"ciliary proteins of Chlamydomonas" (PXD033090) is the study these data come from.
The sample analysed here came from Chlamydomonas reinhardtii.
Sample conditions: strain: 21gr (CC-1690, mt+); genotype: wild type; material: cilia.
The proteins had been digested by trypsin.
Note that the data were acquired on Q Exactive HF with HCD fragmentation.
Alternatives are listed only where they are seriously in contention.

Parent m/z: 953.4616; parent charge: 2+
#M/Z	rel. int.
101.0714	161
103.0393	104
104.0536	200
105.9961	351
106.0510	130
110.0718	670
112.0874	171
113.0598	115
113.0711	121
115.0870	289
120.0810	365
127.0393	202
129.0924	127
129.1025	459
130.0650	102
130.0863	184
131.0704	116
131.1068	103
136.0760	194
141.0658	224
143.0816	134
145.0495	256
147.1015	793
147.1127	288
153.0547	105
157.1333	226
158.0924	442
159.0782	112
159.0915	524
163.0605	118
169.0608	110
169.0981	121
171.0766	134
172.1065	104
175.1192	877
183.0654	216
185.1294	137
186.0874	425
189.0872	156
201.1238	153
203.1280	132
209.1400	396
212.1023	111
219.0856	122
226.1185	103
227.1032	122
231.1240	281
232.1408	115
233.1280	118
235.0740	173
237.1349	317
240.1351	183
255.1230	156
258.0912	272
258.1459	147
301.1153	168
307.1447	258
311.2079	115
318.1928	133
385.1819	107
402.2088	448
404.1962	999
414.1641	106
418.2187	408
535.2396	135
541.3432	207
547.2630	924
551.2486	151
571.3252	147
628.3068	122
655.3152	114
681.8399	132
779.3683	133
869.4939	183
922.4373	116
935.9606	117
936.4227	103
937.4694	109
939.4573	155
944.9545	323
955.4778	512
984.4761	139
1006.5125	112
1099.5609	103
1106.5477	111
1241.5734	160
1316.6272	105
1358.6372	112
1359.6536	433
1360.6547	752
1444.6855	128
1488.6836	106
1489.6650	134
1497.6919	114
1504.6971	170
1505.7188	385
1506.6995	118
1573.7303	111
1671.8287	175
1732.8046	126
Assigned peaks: 175.1192 is y(1) +R; 418.2187 is y(3) +GW; 547.2630 is y(4) +E; 922.4373 is y(7) +LFD; 1504.6971 is y(12); 189.0872 is b(2) +ST; 402.2088 is b(4) +GR; 628.3068 is b(6) +PE; 984.4761 is b(9) +VQE; 1359.6536 is b(12) +LFD; 1488.6836 is b(13) +E; 158.0924 is y(1)-NH3; 171.0766 is b(2)-H2O; 385.1819 is b(4)-NH3; 944.9545 is p-NH3 2+; 101.0714 is immonium Q; 112.0874 is immonium R-NH3; 120.0810 is immonium F; 159.0915 is immonium W
Putative IDs: {"STGRPEVQELFDEGWR": "good, 85%", "something else": "speculative, 15%"}
Calculated monoisotopic mass: 1904.9017 Da | Mass error: +3.6 ppm | Matched intensity: 27% | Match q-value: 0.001 | Measured neutral mass: 1904.909 Da | Termini: one end was not made by the enzyme | Order not fixed by the main ion series: S1-T2, G3-R4, P5-E6, V7-E9, L10-D12, G14-W15